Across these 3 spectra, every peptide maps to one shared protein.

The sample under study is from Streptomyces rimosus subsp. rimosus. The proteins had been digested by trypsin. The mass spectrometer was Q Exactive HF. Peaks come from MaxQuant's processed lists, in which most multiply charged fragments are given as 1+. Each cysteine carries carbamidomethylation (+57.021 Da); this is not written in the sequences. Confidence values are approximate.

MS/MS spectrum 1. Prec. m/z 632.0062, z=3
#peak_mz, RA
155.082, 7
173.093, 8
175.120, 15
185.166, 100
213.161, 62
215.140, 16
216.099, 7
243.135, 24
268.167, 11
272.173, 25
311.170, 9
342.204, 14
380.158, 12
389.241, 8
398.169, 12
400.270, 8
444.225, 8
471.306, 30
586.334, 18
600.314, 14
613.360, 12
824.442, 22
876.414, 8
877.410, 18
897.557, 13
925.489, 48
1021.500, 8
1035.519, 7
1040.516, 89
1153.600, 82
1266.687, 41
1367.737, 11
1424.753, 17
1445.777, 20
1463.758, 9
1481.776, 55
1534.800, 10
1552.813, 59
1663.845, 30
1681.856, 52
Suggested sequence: VLEAGGTLLDTTHDAKPR (prob. 99%)
Fragment annotation: 175.12 y1; 185.17 a2; 213.16 b2; 215.14 int TL; 216.10 int GGT; 243.14 int LE; 272.17 y2; 342.20 b3; 400.27 y3; 471.31 y4; 586.33 y5; 824.44 y7; 925.49 y8; 1040.52 y9; 1153.60 y10; 1266.69 y11; 1367.74 y12; 1424.75 y13; 1463.76 y14-H2O; 1481.78 y14; 1534.80 y15-H2O; 1552.81 y15; 1663.85 y16-H2O; 1681.86 y16

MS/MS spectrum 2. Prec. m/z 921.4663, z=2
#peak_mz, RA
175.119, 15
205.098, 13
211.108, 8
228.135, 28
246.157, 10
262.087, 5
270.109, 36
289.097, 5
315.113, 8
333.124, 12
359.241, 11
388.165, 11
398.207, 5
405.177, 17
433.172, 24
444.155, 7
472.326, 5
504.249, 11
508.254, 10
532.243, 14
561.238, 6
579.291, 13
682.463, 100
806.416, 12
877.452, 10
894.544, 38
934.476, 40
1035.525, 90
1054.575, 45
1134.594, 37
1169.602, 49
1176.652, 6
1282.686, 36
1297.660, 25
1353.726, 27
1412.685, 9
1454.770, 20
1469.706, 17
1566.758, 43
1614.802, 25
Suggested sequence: VQCTALDCPDPLLLAR (prob. 99%)
Fragment annotation: 175.12 y1; 211.11 b2-NH3; 228.14 b2; 246.16 y2; 262.09 int CT; 289.10 int QC; 315.11 int CTA-H2O; 333.12 int CTA; 359.24 y3; 388.17 b3; 472.33 y4; 682.46 y6; 894.54 y8; 1054.58 y9; 1169.60 y10; 1282.69 y11; 1353.73 y12; 1454.77 y13; 1614.80 y14

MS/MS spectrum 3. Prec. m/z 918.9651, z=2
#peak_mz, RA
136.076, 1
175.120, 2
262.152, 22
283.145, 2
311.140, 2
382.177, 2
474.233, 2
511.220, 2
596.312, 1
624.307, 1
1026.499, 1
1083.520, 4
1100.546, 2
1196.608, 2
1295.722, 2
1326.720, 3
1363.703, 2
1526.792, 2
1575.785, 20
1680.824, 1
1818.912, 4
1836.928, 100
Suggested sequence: FYAELLGGEINRPDSR (prob. 99%)
Fragment annotation: 136.08 immonium Y; 175.12 y1; 262.15 y2; 283.15 a2; 311.14 b2; 382.18 b3; 474.23 y4; 511.22 b4; 596.31 a5; 624.31 b5; 1026.50 y9-NH3; 1083.52 y10-NH3; 1100.55 y10; 1196.61 y11-NH3; 1326.72 y12; 1363.70 b12; 1526.79 y14; 1575.79 b14; 1836.93 p

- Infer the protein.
  Glyoxalase-like domain protein (SRIMR7_32695, A0ABY3ZAW7).

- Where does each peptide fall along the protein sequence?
  VQCTALDCPDPLLLAR (7-22), FYAELLGGEINRPDSR (23-38), VLEAGGTLLDTTHDAKPR (94-111).

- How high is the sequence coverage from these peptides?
  A total of 50 of 142 residues (35%).